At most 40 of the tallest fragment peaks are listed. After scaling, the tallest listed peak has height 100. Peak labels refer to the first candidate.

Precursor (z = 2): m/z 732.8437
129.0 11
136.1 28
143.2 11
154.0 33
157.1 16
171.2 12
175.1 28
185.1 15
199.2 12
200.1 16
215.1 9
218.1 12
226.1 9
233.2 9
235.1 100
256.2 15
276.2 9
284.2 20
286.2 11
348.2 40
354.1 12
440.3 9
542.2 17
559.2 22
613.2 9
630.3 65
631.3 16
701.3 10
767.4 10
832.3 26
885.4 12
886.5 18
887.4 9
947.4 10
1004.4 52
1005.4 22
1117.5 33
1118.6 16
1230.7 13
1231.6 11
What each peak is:
175.1 y1 +R
276.2 y2 +T
630.3 y5 +APW
832.3 y7 +SD
947.4 y8 +D
1004.4 y9 +G
1117.5 y10 +I
1230.7 y11 +I
235.1 b2 +SM[Oxidation]
348.2 b3 +I
157.1 y1-H2O
542.2 y4-NH3
613.2 y5-NH3
218.1 b2-NH3
559.2 y4 or y10^2+
631.3 y5 isotope
1005.4 y9 isotope
1118.6 y10 isotope
1231.6 y11 isotope
Proposed sequence: SM[Oxidation]IIGDSDAPWTR (confident, 99%)
Mods: oxidation on M2
Chemical formula: C62H97N17O22S
Calculated mass: 1463.6715 Da
Precursor mass error: +0.9 ppm
Matched intensity: 64%
Bond coverage: 8 of 12
Protein match: Huntingtin-associated protein 1 (Hap1, O35668)
Location: 67-79
Organism: Mus musculus
Neutral mass: 1463.673 Da
Order not shown by the fragments: S1-M2, S7-D8, A9-W11

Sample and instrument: Taxon: Mus musculus. For these measurements the instrument was Orbitrap Fusion Lumos. Expect fragment mass errors of up to 0.5 m/z.